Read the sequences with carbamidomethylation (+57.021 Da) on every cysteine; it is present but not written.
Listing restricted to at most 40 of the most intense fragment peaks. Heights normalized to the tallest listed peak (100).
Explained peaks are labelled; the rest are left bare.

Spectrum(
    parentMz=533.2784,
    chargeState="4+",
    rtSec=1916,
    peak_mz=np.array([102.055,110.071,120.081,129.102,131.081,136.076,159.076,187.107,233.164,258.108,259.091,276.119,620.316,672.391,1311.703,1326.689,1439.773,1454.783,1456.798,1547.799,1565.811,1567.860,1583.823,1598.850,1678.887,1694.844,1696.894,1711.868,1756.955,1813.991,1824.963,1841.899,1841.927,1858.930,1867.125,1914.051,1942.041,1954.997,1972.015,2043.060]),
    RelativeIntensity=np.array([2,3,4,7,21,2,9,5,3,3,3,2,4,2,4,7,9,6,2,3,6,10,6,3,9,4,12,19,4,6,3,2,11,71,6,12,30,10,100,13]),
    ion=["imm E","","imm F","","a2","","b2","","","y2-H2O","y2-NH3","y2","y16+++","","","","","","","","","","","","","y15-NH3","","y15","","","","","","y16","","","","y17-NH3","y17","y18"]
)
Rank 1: SAIFGGARPREEVVQKEQE
Match probability: 0.90
Alternative assignments: none
Modifications: none | Chemical formula: C91H148N28O31 | Mass error: -1.0 ppm | Explained intensity: 61% | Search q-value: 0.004 | Neutral mass: 2129.084 Da | Order taken from the database: G5-E17, Q18-E19

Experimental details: Species of origin: Homo sapiens. Experimental condition: material: jejunum biopsy tissue; extract: peptides, guanidine HCl homogenate, acetonitrile precipitation, HLB solid phase extraction, reduced and alkylated. Data were acquired on peptides that had not been treated with a protease. Which instrument? Q Exactive.